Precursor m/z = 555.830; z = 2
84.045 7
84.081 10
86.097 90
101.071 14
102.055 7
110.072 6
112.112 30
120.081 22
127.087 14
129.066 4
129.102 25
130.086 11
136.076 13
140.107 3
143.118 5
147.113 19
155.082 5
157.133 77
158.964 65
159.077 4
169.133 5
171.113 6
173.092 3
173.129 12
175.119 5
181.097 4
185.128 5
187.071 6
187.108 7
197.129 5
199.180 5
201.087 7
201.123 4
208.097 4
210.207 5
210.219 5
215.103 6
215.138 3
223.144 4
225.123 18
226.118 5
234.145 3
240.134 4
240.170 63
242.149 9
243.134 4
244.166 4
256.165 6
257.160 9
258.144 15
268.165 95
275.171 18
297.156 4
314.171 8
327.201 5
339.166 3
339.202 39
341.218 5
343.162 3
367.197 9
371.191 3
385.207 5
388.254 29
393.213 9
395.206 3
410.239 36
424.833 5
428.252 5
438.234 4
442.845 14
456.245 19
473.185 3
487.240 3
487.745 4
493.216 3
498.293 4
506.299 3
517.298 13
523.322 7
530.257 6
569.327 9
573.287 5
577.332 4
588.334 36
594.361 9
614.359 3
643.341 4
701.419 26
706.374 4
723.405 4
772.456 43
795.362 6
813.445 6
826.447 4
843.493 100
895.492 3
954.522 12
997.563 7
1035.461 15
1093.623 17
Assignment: (+26)-LQAALAELQK (very likely, 90%)
PTMs: an acetaldehyde adduct on the N-terminus
Calculated monoisotopic mass: 1109.6445 Da
Taxon: Candidatus Nitrosocaldus
Observed mass: 1109.645 Da
Annotation: 147.113 (y1 +K), 275.171 (y2 +Q), 388.254 (y3 +L), 517.298 (y4 +E), 588.334 (y5 +A), 701.419 (y6 +L), 772.456 (y7 +A), 843.493 (y8 +A), 140.107 (b1 +(+26)-L), 268.165 (b2 +Q), 339.202 (b3 +A), 410.239 (b4 +A), 523.322 (b5 +L), 594.361 (b6 +A), 723.405 (b7 +E), 129.102 (y1-H2O), 130.086 (y1-NH3), 257.160 (y2-H2O), 258.144 (y2-NH3), 954.522 (y9-NH3), 393.213 (b4-NH3), 506.299 (b5-NH3), 577.332 (b6-NH3), 706.374 (b7-NH3), 112.112 (a1), 240.170 (a2), 157.133 (internal-AL-CO), 173.092 (internal-AE-CO), 185.128 (internal-AL), 201.087 (internal-AE), 215.138 (internal-EL-CO), 225.123 (internal-EL-H2O), 242.149 (internal-LQ), 243.134 (internal-EL), 256.165 (internal-AAL), 314.171 (internal-LAE), 327.201 (internal-AALA), 371.191 (internal-ELQ), 385.207 (internal-ALAE), 84.045 (immonium E-H2O), 84.081 (immonium K-NH3), 86.097 (immonium L/I), 101.071 (immonium Q), 102.055 (immonium E)

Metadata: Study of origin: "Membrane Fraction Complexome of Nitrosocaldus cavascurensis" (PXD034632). Taxonomy: Candidatus Nitrosocaldus cavascurensis. Digestion: trypsin. Acquired on Q Exactive HF. Note that fragments of known charge are reported as if singly charged.